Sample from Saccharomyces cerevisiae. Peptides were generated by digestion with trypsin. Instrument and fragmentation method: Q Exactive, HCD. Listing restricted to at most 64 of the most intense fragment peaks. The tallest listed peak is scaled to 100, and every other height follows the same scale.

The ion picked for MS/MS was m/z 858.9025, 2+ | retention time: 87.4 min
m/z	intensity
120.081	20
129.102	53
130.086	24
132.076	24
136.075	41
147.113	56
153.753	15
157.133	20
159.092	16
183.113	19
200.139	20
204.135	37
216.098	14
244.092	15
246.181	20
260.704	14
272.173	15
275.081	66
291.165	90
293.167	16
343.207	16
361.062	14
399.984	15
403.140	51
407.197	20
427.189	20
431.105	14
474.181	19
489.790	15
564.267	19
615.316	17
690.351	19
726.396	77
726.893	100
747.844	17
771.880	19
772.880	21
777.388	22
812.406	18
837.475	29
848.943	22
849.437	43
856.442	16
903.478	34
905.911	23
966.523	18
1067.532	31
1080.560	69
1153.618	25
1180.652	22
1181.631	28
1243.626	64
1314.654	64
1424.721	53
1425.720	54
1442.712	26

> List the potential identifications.
* NC(cam)QAYNEYDSLIVK, probability 0.99

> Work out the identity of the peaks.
{"y1-18": 129.102, "y1-17": 130.086, "Imm-Y": 136.075, "y1": 147.113, "y2": 246.181, "b2": 275.081, "b3": 403.140, "b4": 474.181, "y7": 837.475, "y8": 966.523, "y9": 1080.560, "y10": 1243.626, "y11": 1314.654, "y12-18": 1424.721, "y12-18 13C": 1425.720, "y12": 1442.712}

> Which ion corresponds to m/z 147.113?
m/z 147.113 corresponds to y1, i.e. the last residue (K), charge 1+.